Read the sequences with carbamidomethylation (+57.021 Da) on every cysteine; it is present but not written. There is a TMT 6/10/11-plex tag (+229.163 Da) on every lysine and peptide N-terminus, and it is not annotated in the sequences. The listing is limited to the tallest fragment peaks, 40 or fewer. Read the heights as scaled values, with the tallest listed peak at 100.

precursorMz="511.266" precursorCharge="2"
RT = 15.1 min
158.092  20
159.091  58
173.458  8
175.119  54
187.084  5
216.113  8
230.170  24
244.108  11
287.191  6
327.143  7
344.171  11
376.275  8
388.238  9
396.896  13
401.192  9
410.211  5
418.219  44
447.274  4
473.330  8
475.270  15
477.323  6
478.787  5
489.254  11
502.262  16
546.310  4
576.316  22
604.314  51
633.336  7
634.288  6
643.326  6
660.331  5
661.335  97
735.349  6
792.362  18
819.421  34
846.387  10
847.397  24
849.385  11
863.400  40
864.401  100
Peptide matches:
* GTSEGWR: 99%
Calculated mass: 1020.5191 Da
Intensity explained: 59%
Bond coverage: 6 of 6
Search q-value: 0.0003
Measured neutral mass: 1020.517 Da
Residues the ladder does not order: none
Annotation:
158.092,y1-NH3
159.091,W immonium
175.119,y1
216.113,GW-CO internal
230.170,whole tag
244.108,GW internal
287.191,b1
344.171,y2-NH3
388.238,b2
401.192,y3-NH3
418.219,y3
447.274,a3
475.270,b3
502.262,prec-H2O²⁺
576.316,a4
604.314,b4
633.336,a5
634.288,y5
643.326,b5-H2O
661.335,b5

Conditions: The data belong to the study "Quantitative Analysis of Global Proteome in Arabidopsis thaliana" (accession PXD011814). Source organism: Arabidopsis thaliana. Sample details: material: seedling. Cleavage enzyme: trypsin. Precursors were fragmented using HCD; instrument: Q Exactive.